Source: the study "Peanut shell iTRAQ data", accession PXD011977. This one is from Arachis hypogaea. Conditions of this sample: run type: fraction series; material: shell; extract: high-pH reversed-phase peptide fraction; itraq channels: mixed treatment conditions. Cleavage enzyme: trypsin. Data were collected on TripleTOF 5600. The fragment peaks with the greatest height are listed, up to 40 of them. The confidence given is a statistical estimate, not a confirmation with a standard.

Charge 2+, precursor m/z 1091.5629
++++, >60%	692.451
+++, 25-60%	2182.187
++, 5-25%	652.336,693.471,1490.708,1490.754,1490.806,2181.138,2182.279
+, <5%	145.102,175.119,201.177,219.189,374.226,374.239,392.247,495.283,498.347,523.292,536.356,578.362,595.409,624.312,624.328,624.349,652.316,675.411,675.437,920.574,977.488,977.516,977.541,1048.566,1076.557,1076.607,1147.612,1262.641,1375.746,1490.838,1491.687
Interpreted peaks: 175.119 (y1) | 392.247 (b1) | 498.347 (y4) | 523.292 (b2) | 578.362 (y5-NH3) | 595.409 (y5) | 624.328 (a3) | 652.336 (b3) | 675.437 (y6-NH3) | 692.451 (y6) | 920.574 (y8) | 977.488 (b6) | 1076.557 (b7) | 1147.612 (b8) | 1262.641 (b9) | 1375.746 (b10) | 1490.754 (b11) | 2182.187 (p)
What it could be:
#1 (itraq8)-SMEPVEVADIDPPPLIR (secure, 99%)
Modifications: an iTRAQ 8-plex tag on the N-terminus
Calculated monoisotopic mass: 2181.1658 Da
Mass error: -25.0 ppm
Explained intensity: 72%
Measured neutral mass: 2181.111 Da